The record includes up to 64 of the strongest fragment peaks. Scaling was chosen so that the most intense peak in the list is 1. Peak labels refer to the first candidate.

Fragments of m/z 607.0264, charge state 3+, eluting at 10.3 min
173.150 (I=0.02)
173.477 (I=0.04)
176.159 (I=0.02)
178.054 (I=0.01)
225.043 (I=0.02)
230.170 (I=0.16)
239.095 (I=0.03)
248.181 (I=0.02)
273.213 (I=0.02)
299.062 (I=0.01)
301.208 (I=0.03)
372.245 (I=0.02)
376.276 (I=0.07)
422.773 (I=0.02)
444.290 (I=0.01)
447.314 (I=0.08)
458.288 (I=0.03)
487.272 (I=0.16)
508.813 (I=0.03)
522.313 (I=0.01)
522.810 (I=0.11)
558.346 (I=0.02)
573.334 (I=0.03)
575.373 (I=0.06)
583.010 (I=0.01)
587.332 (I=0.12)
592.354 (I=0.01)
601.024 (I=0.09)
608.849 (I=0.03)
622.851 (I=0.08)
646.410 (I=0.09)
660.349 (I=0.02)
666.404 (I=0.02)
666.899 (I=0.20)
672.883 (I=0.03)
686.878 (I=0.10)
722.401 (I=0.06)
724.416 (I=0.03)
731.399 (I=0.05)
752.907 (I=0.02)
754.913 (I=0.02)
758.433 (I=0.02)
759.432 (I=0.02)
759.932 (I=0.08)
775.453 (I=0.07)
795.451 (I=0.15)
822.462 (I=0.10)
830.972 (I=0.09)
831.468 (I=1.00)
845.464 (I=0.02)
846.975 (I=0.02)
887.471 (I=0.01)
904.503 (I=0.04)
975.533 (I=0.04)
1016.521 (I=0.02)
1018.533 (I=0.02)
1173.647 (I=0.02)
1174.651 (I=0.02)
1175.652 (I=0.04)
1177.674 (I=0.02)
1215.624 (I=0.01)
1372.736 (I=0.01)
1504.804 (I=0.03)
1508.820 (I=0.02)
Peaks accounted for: 376.276 y(1)+ +K[TMT6plex]; 447.314 y(2)+ +A; 575.373 y(3)+ +Q; 646.410 y(4)+ +A; 775.453 y(5)+ +E; 904.503 y(6)+ +E; 975.533 y(7)+ +A; 666.899 y(8)++ +K[TMT6plex]; 724.416 y(9)++ +D; 759.932 y(10)++ +A; 301.208 b(1)+ +[TMT6plex]-A; 372.245 b(2)+ +A; 487.272 b(3)+ +D; 422.773 b(4)++ +K[TMT6plex]; 458.288 b(5)++ +A; 522.810 b(6)++ +E; 1173.647 b(7)+ +E; 587.332 b(7)++; 622.851 b(8)++ +A; 1372.736 b(9)+ +Q; 686.878 b(9)++; 722.401 b(10)++ +A; 558.346 y(3)-NH3+; 758.433 y(5)-NH3+; 887.471 y(6)-NH3+; 273.213 a(1)+; 601.024 p-H2O+++; 230.170 tag ion; 1174.651 b(7)+ isotope
Suggested sequence: [TMT6plex]-AADK[TMT6plex]AEEAQAK[TMT6plex]
ID confidence: 99%
Modifications: a TMT 6/10/11-plex tag on the N-terminus, a TMT 6/10/11-plex tag on K4 and a TMT 6/10/11-plex tag on K11; Calculated mass: 1818.0456 Da; From protein: Eukaryotic translation initiation factor 3 subunit A (CHLRE_13g564250v5, A0A2K3CZ51); Protein's organism: Chlamydomonas reinhardtii; Order taken from the database: none

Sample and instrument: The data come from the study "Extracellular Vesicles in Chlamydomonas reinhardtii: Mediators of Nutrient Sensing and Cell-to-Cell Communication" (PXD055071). The biological source of the sample is Chlamydomonas reinhardtii. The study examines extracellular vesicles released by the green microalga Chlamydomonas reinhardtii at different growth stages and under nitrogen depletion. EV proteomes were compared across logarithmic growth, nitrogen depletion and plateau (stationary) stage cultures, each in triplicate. Sample details: material: extracellular vesicles from culture medium. Proteolysis: trypsin. The fragmentation method was HCD, and the measurements were made on Orbitrap Fusion.